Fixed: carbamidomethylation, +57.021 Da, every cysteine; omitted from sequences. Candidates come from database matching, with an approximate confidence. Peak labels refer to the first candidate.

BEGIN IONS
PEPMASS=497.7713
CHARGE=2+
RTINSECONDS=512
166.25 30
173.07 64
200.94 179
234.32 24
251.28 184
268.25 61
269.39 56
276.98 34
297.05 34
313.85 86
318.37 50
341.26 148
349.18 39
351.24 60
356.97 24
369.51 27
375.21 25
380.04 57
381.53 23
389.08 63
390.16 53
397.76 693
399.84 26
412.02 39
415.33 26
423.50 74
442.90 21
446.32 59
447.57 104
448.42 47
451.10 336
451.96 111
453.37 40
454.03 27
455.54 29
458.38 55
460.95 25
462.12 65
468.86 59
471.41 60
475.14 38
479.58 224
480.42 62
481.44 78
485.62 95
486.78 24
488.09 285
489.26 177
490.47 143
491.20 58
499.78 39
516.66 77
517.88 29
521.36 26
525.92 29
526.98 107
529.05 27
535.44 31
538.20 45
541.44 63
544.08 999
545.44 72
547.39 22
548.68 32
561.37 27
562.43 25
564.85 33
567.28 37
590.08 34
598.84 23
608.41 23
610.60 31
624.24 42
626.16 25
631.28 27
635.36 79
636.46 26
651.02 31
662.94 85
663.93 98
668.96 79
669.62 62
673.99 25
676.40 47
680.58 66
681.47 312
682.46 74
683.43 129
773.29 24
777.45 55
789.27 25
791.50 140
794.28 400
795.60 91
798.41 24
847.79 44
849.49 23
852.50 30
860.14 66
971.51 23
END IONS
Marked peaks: a2 (173.07); b2 (200.94); b3 (313.85); y6^2 (341.26); y7^2 (397.76); y8^2 (447.57); b4 (451.10); b4 M+1 (451.96); y5-NH3 (526.98); y5 (544.08); y6 (681.47); y6 M+1 (682.46); b7-H2O (773.29); b7 (791.50); y7 (794.28)
Rank 1: TVIHPENGK
Estimated confidence: 0.99
Other candidates: nothing close
Formula: C43H71N13O14; Calculated monoisotopic mass: 993.5243 Da; Share of listed intensity explained: 45%; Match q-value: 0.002; Protein match: DNA-directed RNA polymerase subunit beta' (rpoC, A0A2T5IJC0); Protein positions: 851-859; Protein's organism: Trichococcus patagoniensis; Measured neutral mass: 993.528 Da; Stretches of unproven order: P5-N7, G8-K9

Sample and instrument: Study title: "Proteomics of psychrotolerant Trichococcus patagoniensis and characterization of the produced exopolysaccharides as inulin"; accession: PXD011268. Material from Trichococcus patagoniensis was analysed. Recorded for this sample: strain: DSM 18806T; material: cells; treatment: growth at 0 °C; extract: French press lysate, in-gel tryptic digest; fraction: gel slice a. The proteins were cleaved with trypsin. Acquisition: CID on LTQ Orbitrap. Fragments were measured at unit resolution, so match them within 0.5 m/z.